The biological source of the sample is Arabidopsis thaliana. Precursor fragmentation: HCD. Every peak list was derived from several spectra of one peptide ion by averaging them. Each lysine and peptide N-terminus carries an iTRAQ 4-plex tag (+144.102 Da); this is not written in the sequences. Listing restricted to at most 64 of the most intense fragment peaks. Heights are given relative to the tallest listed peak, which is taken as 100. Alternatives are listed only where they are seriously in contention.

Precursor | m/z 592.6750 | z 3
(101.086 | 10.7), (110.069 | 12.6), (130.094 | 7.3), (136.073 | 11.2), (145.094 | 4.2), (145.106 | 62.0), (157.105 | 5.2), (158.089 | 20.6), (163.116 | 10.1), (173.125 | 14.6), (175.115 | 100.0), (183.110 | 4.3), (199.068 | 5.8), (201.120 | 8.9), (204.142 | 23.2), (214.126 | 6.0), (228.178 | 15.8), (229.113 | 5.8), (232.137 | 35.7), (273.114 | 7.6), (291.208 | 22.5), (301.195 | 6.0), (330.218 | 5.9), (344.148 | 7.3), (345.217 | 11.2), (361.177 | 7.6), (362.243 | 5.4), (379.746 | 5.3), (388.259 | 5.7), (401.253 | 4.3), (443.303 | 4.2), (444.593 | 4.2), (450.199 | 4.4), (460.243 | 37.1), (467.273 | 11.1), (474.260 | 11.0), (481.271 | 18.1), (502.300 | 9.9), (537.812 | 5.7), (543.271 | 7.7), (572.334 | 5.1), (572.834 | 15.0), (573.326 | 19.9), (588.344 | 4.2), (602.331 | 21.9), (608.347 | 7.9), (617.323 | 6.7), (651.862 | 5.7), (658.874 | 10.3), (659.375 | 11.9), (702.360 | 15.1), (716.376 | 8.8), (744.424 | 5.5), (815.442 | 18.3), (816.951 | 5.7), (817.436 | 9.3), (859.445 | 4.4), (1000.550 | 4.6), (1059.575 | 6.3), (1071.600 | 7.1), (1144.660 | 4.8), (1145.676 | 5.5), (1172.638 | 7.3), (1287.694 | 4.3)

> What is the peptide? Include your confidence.
SLDTAGKIEVLADR
Probability correct: 99%

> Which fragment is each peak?
whole tag (145.106), y1-H2O (157.105), y1-NH3 (158.089), y1 (175.115), internal LD-CO (201.120), a1 (204.142), internal LD (229.113), b1 (232.137), y2-NH3 (273.114), internal GK (330.218), y3-NH3 (344.148), b2 (345.217), y3 (361.177), internal AGK (401.253), internal GKI (443.303), b3 (460.243), y4 (474.260), b7++ (481.271), internal TAGK (502.300), b8++ (537.812), b4-H2O (543.271), internal GKIE (572.334), y9++ (572.834), y5 (573.326), b9++ (602.331), y10++ (608.347), b10++ (651.862), y11++ (658.874), y11++ 13C (659.375), y6 (702.360), y12++ (716.376), y7 (815.442), y9 (1144.660), y9 13C (1145.676)

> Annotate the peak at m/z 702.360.
m/z 702.360 is identified as y6, representing the last 6 residues (EVLADR), charge 1+.